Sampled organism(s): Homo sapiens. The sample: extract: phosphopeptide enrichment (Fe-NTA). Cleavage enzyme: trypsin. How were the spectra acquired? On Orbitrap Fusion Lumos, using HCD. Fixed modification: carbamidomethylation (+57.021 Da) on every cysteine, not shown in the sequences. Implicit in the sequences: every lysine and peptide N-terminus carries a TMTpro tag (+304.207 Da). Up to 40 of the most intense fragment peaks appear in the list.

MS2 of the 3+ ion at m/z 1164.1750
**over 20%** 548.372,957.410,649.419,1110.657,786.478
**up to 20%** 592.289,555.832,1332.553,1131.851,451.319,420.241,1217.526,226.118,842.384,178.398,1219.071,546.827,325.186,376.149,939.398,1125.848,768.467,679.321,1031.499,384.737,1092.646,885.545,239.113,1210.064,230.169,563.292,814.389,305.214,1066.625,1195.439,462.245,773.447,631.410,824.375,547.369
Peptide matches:
1. DGDSYDPYDFS(ph)DTEEEMPQVHTPK | 0.65
2. DGDSYDPYDFSDT(ph)EEEMPQVHTPK | 0.30
Source protein: DNA replication licensing factor MCM3 (MCM3, P25205) | Organism: Homo sapiens
Peak identities under the best match:
- 451.319: y1 +K
- 548.372: y2 +P
- 649.419: y3 +T
- 786.478: y4 +H
- 885.545: y5 +V
- 1110.657: y7 +PQ
- 555.832: y7++
- 420.241: b1 +D
- 592.289: b3 +GD
- 679.321: b4 +S
- 842.384: b5 +Y
- 957.410: b6 +D
- 1217.526: b8 +PY
- 1332.553: b9 +D
- 631.410: y3-H2O
- 768.467: y4-H2O
- 384.737: y4-H2O++
- 1092.646: y7-H2O
- 546.827: y7-H2O++
- 824.375: b5-H2O
- 939.398: b6-H2O
- 814.389: a5
- 226.118: int PQ
- 239.113: int HT
- 325.186: int PQV
- 376.149: int YDP
- 462.245: int PQVH
- 563.292: int PQVHT
- 305.214: whole tag